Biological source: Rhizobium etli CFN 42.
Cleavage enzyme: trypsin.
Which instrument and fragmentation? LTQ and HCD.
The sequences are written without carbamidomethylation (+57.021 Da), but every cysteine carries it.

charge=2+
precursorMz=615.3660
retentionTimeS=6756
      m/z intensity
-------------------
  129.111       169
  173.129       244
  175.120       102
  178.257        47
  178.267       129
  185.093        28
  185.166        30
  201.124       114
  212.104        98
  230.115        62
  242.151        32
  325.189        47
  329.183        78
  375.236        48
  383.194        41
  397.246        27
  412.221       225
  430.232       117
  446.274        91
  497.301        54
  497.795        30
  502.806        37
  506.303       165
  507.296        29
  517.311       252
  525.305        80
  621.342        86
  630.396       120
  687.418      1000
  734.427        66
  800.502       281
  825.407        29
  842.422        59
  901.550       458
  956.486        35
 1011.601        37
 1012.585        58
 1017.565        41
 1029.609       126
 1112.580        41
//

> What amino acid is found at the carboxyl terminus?
Arginine, i.e. R.

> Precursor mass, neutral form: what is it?
1228.717 Da, i.e. (m/z − 1.00728) × 2.

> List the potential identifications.
SLQTIGIAASIR (near certain, 99%)

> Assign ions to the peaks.
175.120  y1
375.236  y3
446.274  y4
517.311  y5
630.396  y6
687.418  y7
800.502  y8
901.550  y9
1029.609  y10
201.124  b2
329.183  b3
430.232  b4
1011.601  y10-H2O
1012.585  y10-NH3
506.303  y10-H2O(2+)
412.221  b4-H2O
525.305  b5-H2O
173.129  a2
212.104  int. QT-H2O
230.115  int. QT
242.151  int. LQ

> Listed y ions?
y1, y3, y4, y5, y6, y7, y8, y9 and y10.

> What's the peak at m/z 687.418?
That's y7 at m/z 687.418, in other words the last 7 residues (GIAASIR), charge 1+.